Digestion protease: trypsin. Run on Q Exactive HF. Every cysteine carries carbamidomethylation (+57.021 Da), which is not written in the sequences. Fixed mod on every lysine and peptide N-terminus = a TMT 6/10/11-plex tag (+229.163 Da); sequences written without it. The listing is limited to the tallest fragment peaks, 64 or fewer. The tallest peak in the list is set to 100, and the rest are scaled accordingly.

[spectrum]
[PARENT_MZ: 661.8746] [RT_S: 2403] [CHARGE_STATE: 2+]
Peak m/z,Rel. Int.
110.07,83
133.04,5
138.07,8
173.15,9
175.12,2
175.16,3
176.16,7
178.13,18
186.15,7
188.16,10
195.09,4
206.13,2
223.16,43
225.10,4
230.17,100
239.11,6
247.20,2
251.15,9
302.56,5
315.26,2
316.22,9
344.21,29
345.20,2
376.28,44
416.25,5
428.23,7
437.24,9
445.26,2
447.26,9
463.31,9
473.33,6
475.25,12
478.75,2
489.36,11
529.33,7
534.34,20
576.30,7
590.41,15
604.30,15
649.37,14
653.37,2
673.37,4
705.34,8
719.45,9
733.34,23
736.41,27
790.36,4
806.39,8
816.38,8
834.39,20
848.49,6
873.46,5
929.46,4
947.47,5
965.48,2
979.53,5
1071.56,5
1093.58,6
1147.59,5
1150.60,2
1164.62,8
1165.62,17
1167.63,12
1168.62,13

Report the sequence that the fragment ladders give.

The precursor sits at m/z 661.8746 with charge 2+, so the neutral mass is 1321.735 Da.

With water plus a proton (19.018) as the starting point, the y ladder from the C-terminus reads:
y1 376.28: +357.26 = K(+229.16)
y2 489.36: +113.08 = L/I
y3 590.41: +101.05 = T
y4 719.45: +129.04 = a mass that would fit E
y5 848.49: +129.04 = E
y6 979.53: +131.04 = M
From the last y ion to the intact peptide (MH+): 343.21 = N with the terminal +229.16

b ions: N-terminus first, starting mass one proton (1.007):
b1 344.21: +343.20 = N with the terminal +229.16
b2 475.25: +131.04 = M
b3 604.30: +129.05 = E
b4 733.34: +129.04 = a mass that would fit E
b5 834.39: +101.05 = T
b6 947.47: +113.08 = L/I
MH+ less water exceeds the last b ion by 357.26, corresponding to K(+229.16)

What the steps support is NME{129.04}TLK; they leave the rest open. L = Leu or Ile.

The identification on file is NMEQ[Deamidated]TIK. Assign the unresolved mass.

Q[Deamidated] accounts for the 129.04 gap (calc. 129.043).
Calculated mass 1321.732 Da; observed 1321.735 Da.

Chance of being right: 0.99
Labelled peaks:
* 376.28 = y1 +K
* 489.36 = y2 +I
* 590.41 = y3 +T
* 719.45 = y4 +Q[Deamidated]
* 848.49 = y5 +E
* 979.53 = y6 +M
* 344.21 = b1 +N
* 475.25 = b2 +M
* 604.30 = b3 +E
* 733.34 = b4 +Q[Deamidated]
* 834.39 = b5 +T
* 947.47 = b6 +I
* 816.38 = b5-H2O
* 929.46 = b6-H2O
* 316.22 = a1
* 447.26 = a2
* 576.30 = a3
* 705.34 = a4
* 806.39 = a5
* 653.37 = precursor-NH3++
* 230.17 = intact tag